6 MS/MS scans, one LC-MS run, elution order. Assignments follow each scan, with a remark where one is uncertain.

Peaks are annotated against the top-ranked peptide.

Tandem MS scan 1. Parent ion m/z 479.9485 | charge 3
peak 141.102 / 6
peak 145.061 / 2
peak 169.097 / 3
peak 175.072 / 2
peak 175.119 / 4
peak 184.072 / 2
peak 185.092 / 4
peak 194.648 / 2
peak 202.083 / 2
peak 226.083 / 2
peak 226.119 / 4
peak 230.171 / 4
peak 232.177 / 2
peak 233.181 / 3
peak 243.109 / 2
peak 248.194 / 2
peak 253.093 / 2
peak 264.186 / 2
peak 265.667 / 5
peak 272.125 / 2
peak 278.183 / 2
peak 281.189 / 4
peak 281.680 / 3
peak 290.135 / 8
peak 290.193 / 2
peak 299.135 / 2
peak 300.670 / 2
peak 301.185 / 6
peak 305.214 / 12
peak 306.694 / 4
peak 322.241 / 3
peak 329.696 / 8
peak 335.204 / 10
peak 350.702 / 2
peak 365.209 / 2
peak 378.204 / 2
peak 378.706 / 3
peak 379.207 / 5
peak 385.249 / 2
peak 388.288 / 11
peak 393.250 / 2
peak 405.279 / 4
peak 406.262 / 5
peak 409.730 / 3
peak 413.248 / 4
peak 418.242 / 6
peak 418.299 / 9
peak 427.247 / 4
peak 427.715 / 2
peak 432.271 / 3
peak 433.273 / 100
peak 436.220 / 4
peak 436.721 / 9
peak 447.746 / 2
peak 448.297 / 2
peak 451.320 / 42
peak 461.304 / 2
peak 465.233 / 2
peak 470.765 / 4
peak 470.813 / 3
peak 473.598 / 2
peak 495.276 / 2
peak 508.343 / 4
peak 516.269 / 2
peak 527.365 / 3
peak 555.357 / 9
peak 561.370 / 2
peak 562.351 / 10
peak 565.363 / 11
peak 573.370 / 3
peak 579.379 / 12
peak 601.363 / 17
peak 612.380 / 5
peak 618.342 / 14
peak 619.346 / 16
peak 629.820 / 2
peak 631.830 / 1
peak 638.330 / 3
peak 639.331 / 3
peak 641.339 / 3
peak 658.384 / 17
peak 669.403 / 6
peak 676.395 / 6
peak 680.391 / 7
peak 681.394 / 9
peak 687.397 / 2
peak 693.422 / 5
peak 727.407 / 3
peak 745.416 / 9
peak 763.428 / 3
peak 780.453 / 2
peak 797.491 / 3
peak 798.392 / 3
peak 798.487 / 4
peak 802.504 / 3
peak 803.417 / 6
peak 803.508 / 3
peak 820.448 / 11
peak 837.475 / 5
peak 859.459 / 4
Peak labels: 451.320 = y(1) | 579.379 = y(2) | 290.193 = y(2)^2+ | 693.422 = y(3) | 780.453 = y(4) | 837.475 = y(5) | 433.273 = b(1) | 601.363 = b(3) | 658.384 = b(4) | 745.416 = b(5) | 859.459 = b(6) | 561.370 = y(2)-H2O | 562.351 = y(2)-NH3 | 281.680 = y(2)-NH3^2+ | 676.395 = y(3)-NH3 | 763.428 = y(4)-NH3 | 820.448 = y(5)-NH3 | 727.407 = b(5)-H2O | 405.279 = a(1) | 573.370 = a(3) | 141.102 = int(PA-CO) | 145.061 = int(GS) | 169.097 = int(PA) | 184.072 = int(SN-H2O) | 202.083 = int(SN) | 226.119 = int(PAG) | 243.109 = int(NQ) | 305.214 = tag ion
Candidate sequences:
1) [+304.2071]-QPAGSNQK[+304.2071], firm
Precursor neutral mass: 1436.824 Da

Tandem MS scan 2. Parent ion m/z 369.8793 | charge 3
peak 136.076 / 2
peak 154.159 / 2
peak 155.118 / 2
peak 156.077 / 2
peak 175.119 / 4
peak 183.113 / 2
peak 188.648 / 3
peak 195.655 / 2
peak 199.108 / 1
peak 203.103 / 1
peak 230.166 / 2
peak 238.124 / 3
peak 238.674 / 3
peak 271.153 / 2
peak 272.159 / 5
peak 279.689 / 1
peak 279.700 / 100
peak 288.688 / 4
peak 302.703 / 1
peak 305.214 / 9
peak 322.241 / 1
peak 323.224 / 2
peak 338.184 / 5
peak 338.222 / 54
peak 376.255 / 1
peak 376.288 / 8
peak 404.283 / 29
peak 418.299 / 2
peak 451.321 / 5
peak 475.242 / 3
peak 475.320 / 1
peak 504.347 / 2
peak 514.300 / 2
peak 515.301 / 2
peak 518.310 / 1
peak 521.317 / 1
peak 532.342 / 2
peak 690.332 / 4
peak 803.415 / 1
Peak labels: 175.119 = y(1) | 338.184 = y(2) | 475.242 = y(3) | 238.124 = y(3)^2+ | 690.332 = y(6) | 418.299 = b(1) | 475.320 = b(2) | 532.342 = b(3) | 504.347 = a(3) | 136.076 = Y immonium | 305.214 = tag ion
Candidate sequences:
1) [+304.2071]-IGGTHYR, fair
Precursor neutral mass: 1106.616 Da

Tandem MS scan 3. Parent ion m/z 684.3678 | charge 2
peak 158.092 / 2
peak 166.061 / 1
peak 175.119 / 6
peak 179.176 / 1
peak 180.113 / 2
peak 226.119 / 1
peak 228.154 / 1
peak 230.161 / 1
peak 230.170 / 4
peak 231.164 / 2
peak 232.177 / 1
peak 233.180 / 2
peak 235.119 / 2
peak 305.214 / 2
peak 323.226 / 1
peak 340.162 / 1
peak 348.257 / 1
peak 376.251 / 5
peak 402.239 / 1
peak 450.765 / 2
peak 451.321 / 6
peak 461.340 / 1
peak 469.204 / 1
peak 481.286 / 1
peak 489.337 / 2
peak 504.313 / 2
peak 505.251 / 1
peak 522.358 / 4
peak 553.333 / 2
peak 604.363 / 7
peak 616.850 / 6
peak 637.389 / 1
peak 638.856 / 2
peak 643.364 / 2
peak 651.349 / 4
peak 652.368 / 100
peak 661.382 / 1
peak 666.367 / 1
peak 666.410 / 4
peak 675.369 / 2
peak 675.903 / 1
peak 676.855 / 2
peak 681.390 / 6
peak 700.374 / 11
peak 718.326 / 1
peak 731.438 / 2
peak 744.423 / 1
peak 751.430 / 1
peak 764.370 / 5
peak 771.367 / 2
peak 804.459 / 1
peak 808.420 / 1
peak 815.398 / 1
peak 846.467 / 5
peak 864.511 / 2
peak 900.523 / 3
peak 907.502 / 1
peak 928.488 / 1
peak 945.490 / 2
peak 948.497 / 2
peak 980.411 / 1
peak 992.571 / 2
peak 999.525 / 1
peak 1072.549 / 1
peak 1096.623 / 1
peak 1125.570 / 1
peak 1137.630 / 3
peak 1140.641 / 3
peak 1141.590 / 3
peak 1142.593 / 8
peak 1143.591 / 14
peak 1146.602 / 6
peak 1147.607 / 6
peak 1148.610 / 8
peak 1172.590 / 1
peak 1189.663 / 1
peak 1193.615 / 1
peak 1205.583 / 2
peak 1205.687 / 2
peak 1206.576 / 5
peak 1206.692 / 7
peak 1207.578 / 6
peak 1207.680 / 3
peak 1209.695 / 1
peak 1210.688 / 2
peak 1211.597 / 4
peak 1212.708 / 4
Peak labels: 175.119 = y(1) | 764.370 = y(7) | 376.251 = b(1) | 489.337 = b(2) | 604.363 = b(3) | 661.382 = b(4) | 808.420 = b(5) | 1193.615 = b(9) | 158.092 = y(1)-NH3 | 700.374 = y(7)-CH4SO | 815.398 = y(8)-CH4SO | 928.488 = y(9)-CH4SO | 744.423 = b(5)-CH4SO | 945.490 = b(7)-CH4SO | 348.257 = a(1) | 461.340 = a(2) | 652.368 = precursor-CH4SO^2+ | 675.369 = precursor-H2O^2+ | 305.214 = tag ion
Candidate sequences:
1) [+304.2071]-AIDGM[+15.9949]NSIAR, fair
Precursor neutral mass: 1366.721 Da

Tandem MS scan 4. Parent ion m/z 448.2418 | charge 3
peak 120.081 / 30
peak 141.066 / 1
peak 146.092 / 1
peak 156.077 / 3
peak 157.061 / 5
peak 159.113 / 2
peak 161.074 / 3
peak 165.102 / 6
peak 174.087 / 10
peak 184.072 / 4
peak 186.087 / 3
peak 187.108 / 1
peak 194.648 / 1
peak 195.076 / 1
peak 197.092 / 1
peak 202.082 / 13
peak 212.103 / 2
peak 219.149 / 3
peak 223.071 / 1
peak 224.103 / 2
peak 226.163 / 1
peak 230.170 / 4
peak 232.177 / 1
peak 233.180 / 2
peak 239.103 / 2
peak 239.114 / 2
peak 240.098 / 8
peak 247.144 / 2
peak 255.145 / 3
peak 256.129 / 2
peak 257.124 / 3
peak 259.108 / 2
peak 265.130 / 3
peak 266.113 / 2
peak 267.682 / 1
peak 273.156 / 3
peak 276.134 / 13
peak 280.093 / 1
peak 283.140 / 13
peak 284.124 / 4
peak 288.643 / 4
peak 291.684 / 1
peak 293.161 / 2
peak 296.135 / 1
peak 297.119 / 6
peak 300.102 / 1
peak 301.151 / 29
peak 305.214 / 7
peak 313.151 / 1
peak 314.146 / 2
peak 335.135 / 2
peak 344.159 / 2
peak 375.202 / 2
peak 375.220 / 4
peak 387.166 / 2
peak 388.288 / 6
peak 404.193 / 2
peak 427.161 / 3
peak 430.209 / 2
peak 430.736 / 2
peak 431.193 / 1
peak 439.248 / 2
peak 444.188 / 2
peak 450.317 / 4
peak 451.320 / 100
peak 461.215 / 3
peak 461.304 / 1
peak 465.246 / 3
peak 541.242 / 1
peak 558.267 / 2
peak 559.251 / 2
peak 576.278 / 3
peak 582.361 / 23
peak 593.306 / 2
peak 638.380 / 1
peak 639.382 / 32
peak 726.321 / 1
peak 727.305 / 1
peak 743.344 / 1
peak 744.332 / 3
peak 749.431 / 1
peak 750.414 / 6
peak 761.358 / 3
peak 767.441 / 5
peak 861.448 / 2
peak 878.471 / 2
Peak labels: 451.320 = y(1) | 226.163 = y(1)^2+ | 582.361 = y(2) | 291.684 = y(2)^2+ | 639.382 = y(3) | 767.441 = y(4) | 202.082 = b(2) | 301.151 = b(3) | 576.278 = b(5) | 761.358 = b(7) | 749.431 = y(4)-H2O | 750.414 = y(4)-NH3 | 878.471 = y(5)-NH3 | 184.072 = b(2)-H2O | 283.140 = b(3)-H2O | 284.124 = b(3)-NH3 | 430.209 = b(4)-H2O | 431.193 = b(4)-NH3 | 558.267 = b(5)-H2O | 559.251 = b(5)-NH3 | 743.344 = b(7)-H2O | 744.332 = b(7)-NH3 | 174.087 = a(2) | 273.156 = a(3) | 159.113 = int(SV-CO) | 186.087 = int(QG) | 187.108 = int(SV) | 219.149 = int(VF-CO) | 247.144 = int(VF) | 257.124 = int(QQ) | 276.134 = int(FQ) | 314.146 = int(QQG) | 375.202 = int(VFQ) | 404.193 = int(FQQ) | 461.215 = int(FQQG) | 120.081 = F immonium | 305.214 = tag ion
Candidate sequences:
1) NSVFQQGMK[+304.2071], firm
Precursor neutral mass: 1341.704 Da

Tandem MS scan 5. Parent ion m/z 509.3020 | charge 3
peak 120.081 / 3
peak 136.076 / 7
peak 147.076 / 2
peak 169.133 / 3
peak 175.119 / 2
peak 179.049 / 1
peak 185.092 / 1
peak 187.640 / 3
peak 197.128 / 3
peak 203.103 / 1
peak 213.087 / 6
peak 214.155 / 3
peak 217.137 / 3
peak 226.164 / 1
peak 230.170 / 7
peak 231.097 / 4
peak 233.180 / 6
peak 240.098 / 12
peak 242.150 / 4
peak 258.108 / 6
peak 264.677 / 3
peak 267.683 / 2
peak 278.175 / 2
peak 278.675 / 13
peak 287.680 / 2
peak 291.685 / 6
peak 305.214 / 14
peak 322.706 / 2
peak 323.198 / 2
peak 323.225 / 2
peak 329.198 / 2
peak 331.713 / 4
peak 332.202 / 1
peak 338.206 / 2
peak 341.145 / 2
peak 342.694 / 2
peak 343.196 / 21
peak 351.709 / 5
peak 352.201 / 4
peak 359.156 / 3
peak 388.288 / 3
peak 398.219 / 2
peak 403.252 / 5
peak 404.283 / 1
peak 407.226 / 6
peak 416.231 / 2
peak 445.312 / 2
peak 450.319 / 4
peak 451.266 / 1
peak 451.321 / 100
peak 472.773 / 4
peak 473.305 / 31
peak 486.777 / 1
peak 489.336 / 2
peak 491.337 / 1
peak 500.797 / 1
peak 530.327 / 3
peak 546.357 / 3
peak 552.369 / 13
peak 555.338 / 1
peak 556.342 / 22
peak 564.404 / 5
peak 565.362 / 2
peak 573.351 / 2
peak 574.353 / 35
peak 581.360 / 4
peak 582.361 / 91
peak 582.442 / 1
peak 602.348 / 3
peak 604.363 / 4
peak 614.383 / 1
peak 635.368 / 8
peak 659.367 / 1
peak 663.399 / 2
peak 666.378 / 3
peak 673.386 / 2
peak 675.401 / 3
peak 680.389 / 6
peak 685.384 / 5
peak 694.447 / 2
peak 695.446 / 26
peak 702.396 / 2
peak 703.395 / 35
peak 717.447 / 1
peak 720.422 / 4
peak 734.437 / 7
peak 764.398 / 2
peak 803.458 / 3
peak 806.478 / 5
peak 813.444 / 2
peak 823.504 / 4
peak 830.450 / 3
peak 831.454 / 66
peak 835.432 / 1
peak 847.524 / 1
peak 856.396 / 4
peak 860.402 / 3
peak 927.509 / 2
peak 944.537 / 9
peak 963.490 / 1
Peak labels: 451.321 = y(1) | 226.164 = y(1)^2+ | 582.361 = y(2) | 291.685 = y(2)^2+ | 695.446 = y(3) | 823.504 = y(4) | 473.305 = b(2) | 574.353 = b(3) | 703.395 = b(4) | 831.454 = b(5) | 944.537 = b(6) | 806.478 = y(4)-NH3 | 556.342 = b(3)-H2O | 685.384 = b(4)-H2O | 813.444 = b(5)-H2O | 927.509 = b(6)-NH3 | 445.312 = a(2) | 546.357 = a(3) | 675.401 = a(4) | 803.458 = a(5) | 203.103 = int(TE-CO) | 213.087 = int(TE-H2O) | 214.155 = int(QL-CO) | 231.097 = int(TE) | 240.098 = int(EQ-H2O) | 242.150 = int(QL) | 258.108 = int(EQ) | 341.145 = int(TEQ-H2O) | 359.156 = int(TEQ) | 305.214 = tag ion
Candidate sequences:
1) [+304.2071]-PATEQLMK[+304.2071], firm
Precursor neutral mass: 1524.884 Da

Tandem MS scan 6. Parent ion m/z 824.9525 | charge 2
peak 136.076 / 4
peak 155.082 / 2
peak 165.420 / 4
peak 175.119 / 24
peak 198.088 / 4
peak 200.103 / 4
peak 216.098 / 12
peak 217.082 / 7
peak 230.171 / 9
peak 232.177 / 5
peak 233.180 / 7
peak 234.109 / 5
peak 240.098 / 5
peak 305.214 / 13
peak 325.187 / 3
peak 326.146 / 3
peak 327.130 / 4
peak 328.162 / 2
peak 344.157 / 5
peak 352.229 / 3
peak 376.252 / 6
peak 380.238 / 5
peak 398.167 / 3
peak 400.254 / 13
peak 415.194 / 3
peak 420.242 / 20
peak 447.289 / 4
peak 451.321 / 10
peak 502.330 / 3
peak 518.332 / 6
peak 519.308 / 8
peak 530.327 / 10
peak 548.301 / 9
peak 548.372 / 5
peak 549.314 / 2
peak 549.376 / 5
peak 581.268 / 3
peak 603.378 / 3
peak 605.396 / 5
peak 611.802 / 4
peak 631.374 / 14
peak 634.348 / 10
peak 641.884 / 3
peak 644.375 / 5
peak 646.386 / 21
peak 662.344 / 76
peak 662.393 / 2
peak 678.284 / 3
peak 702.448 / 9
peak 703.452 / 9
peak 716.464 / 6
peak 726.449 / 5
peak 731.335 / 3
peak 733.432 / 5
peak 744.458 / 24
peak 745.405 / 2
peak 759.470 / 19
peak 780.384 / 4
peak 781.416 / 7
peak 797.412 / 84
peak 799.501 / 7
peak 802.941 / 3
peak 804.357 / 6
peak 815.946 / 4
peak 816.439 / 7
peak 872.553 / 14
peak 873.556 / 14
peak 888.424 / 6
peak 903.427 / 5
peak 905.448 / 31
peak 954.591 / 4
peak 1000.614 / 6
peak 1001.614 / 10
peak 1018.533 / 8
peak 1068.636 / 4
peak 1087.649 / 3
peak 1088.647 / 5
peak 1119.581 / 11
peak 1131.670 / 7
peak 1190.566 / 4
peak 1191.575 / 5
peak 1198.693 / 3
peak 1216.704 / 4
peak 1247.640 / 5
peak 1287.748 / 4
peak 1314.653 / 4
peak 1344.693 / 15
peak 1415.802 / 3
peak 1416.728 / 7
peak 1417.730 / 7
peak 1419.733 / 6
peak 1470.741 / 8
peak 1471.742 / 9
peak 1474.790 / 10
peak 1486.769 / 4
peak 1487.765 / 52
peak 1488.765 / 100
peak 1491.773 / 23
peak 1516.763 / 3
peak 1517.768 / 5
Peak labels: 175.119 = y(1) | 581.268 = y(4) | 905.448 = y(7) | 1018.533 = y(8) | 1119.581 = y(9) | 1247.640 = y(10) | 530.327 = b(2) | 631.374 = b(3) | 744.458 = b(4) | 954.591 = b(6) | 1068.636 = b(7) | 1474.790 = b(10) | 678.284 = y(5)-NH3 | 888.424 = y(7)-NH3 | 726.449 = b(4)-H2O | 502.330 = a(2) | 603.378 = a(3) | 716.464 = a(4) | 815.946 = precursor-H2O^2+ | 816.439 = precursor-NH3^2+ | 136.076 = Y immonium | 305.214 = tag ion
Candidate sequences:
1) [+304.2071]-PQTLPLNYQDR, firm
Precursor neutral mass: 1647.890 Da

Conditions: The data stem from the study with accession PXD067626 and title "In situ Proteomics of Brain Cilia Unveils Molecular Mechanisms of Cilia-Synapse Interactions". In terms of species, the sample is from Mus musculus. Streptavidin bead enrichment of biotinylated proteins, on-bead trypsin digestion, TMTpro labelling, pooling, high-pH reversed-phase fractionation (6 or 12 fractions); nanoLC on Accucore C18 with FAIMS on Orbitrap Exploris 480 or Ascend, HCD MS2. Sample details: extract: streptavidin-enriched biotinylated proteins; fraction: fraction 6. Enzyme used for proteolysis: trypsin. Fragmented using HCD.